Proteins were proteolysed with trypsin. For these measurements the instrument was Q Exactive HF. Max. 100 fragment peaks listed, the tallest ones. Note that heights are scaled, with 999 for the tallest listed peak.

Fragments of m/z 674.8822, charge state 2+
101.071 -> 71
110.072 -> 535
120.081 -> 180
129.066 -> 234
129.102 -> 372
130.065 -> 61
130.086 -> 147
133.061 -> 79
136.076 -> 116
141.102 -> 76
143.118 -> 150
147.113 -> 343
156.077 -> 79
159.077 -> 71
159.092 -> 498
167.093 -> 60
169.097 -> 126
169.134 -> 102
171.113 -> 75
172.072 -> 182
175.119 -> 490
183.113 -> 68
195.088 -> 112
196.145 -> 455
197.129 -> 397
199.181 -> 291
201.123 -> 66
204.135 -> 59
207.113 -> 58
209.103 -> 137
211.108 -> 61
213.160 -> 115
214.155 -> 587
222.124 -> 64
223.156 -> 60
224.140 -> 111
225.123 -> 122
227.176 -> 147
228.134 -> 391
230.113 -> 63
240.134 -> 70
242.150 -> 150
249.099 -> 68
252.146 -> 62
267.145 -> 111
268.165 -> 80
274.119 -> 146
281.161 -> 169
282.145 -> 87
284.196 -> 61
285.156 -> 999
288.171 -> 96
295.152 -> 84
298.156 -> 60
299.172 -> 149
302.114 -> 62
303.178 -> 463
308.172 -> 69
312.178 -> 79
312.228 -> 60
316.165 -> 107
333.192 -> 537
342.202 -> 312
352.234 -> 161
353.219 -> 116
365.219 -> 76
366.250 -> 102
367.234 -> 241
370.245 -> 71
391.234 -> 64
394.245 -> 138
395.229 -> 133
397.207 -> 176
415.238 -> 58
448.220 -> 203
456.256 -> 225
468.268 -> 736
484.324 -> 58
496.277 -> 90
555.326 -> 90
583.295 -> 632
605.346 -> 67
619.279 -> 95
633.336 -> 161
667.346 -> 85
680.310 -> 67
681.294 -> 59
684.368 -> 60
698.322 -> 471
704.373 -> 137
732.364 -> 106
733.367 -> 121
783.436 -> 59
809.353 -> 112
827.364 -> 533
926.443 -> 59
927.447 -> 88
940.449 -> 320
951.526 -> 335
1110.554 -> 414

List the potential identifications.
- INGIPAVEVHATK - almost certain, 99%

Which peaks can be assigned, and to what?
m/z 285.156: b3
m/z 110.072: imm(H)
m/z 228.134: b2
m/z 129.102: y1-18
m/z 147.113: y1
m/z 951.526: y9
m/z 456.256: y4
m/z 130.086: y1-17
m/z 267.145: b3-18
m/z 555.326: y5
m/z 667.346: y6-17
m/z 211.108: b2-17
m/z 684.368: y6
m/z 783.436: y7

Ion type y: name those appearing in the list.
y1, y4, y5, y6, y7 and y9.

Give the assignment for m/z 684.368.
The ion at m/z 684.368 is y6, corresponding to the last 6 residues (EVHATK), charge 1+.

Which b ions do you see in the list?
b2 and b3.

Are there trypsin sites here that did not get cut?
Missed cleavages: none.